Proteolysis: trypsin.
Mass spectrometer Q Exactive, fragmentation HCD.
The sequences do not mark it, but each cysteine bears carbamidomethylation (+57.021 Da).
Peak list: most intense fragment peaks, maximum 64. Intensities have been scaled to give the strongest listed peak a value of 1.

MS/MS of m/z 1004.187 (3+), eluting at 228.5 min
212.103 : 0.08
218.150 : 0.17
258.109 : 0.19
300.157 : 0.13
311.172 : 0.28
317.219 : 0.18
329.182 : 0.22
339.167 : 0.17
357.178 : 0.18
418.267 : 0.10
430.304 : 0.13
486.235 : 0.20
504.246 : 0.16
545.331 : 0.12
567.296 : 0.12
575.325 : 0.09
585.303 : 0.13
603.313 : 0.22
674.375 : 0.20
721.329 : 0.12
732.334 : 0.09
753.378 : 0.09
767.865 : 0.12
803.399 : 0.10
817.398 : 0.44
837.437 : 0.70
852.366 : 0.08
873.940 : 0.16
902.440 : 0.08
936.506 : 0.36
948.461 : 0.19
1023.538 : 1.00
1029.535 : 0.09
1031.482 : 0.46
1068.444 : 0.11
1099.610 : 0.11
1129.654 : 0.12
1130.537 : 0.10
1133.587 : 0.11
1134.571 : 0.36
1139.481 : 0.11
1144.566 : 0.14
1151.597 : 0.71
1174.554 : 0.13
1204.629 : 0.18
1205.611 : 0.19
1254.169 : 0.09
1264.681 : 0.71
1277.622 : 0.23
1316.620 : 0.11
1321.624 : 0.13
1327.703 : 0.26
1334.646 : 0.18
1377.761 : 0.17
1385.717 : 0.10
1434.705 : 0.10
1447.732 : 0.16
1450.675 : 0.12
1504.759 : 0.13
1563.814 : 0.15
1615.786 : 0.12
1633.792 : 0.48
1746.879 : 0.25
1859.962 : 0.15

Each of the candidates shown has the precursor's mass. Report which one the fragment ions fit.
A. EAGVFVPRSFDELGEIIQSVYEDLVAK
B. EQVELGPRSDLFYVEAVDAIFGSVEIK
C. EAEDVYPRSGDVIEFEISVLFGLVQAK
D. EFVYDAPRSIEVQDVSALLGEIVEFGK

A - EAGVFVPRSFDELGEIIQSVYEDLVAK. Compare the matched b and y ions: 26 for A, 6 for B, 1 for C and 1 for D.

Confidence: 0.99
Ion assignments:
ion	m/z
y9	1023.538
y10	1151.597
y11	1264.681
y7	837.437
b15	1633.792
b15^2	817.398
y10-17	1134.571
y8	936.506
y23^2	1327.703
b16	1746.879
b6	603.313
a4	329.182
b5-18	486.235
y6	674.375
b3	258.109
b12	1334.646
y21^2	1204.629
b4	357.178
y3	317.219
y12	1377.761
y2	218.150
b4-18	339.167
b5	504.246
b13	1447.732
b16^2	873.940
b17	1859.962
b6-18	585.303
b14	1504.759
internal-ELG	300.157
y4	430.304
y10-18^2	567.296
y5	545.331
b15-18	1615.786
y10-18	1133.587
b12-18	1316.620
y22^2	1254.169
internal-PRSFDE	732.334